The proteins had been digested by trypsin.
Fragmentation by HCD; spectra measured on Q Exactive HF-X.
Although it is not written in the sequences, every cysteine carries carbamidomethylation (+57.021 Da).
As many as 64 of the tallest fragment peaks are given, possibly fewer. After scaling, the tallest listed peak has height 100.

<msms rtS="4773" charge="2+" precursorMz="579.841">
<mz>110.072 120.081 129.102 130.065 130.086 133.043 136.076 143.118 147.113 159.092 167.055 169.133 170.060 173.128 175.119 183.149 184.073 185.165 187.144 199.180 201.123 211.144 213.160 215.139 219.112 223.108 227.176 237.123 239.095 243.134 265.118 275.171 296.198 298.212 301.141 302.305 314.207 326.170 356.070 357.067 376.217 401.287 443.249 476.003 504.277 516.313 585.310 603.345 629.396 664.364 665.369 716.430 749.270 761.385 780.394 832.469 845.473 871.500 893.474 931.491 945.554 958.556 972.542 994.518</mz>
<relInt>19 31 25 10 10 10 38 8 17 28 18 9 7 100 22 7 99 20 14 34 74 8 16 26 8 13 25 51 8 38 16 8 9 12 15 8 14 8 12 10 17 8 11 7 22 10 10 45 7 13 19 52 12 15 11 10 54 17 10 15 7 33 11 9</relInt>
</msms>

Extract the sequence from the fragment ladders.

The precursor has m/z 579.841 and charge 2+, which gives a neutral mass of 1157.667 Da.

y ions: C-terminus first, starting mass water plus a proton (19.018):
y1 147.113: +128.095 = K
y ion 275.171: +128.058 = possibly Q, or A + G (order not shown)
y ion 376.217: +101.046 = T
y ion 504.277: +128.060 = Q
y ion 603.345: +99.068 = V
y ion 716.430: +113.085 = L/I
y ion 845.473: +129.043 = E
y ion 958.556: +113.083 = L/I
Gap from the last y ion to MH+: 200.12 = possibly L/I + S, or T + V (order not shown)

In the b series, reading runs from the N-terminus and begins at a proton (1.007):
b2 201.123: +200.116 = possibly L/I + S, or T + V (order not shown)
b3 314.207: +113.084 = L/I
b4 443.249: +129.042 = E

Sequence with mass gaps: [gap 200.116]LELVQT[gap 128.058]K. Read L as L or I.

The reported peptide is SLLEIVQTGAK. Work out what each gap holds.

200.116 = SL (calculated 200.116)
128.058 = GA (calculated 128.059)
The peptide's calculated mass is 1157.666 Da.

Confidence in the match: confident, 99%
Labelled peaks: 129.102 [y1-18], 130.086 [y1-17], 147.113 [y1], 173.128 [a2], 201.123 [b2], 275.171 [y3], 296.198 [b3-18], 314.207 [b3], 376.217 [y4], 443.249 [b4], 504.277 [y5], 603.345 [y6], 716.430 [y7], 845.473 [y8], 958.556 [y9]